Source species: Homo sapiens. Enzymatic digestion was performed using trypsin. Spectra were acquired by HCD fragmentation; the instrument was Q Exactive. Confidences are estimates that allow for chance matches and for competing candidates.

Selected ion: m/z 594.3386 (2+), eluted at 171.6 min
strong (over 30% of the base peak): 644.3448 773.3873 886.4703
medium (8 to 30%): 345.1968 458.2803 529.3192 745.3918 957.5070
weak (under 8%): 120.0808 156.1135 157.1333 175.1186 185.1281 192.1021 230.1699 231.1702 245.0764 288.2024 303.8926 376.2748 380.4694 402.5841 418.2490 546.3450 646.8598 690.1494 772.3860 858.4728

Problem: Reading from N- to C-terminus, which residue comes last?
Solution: Valine, written V.

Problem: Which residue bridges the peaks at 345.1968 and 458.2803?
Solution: Spacing 113.0835 -> leucine or isoleucine (L/I), residue mass 113.0841.

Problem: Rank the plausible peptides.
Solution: (+229.16)-DLADELALV
Confidence: firm, 99%

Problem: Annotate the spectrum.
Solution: 157.1333 -> int(LA-CO), 185.1281 -> int(LA), 230.1699 -> intact tag, 231.1702 -> y2, 245.0764 -> int(DE), 345.1968 -> b1, 458.2803 -> b2, 529.3192 -> b3, 644.3448 -> b4, 745.3918 -> a5, 773.3873 -> b5, 858.4728 -> a6, 886.4703 -> b6, 957.5070 -> b7

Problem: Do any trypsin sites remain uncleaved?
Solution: There are none.

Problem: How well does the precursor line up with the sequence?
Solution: A theoretical m/z of 594.3397 puts the error at -1.8 ppm.

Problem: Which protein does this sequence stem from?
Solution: L-lactate dehydrogenase C chain (LDHC, P07864), residues 43 to 51 (shared; other genes: 1).

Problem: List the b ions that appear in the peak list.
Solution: b1, b2, b3, b4, b5, b6 and b7.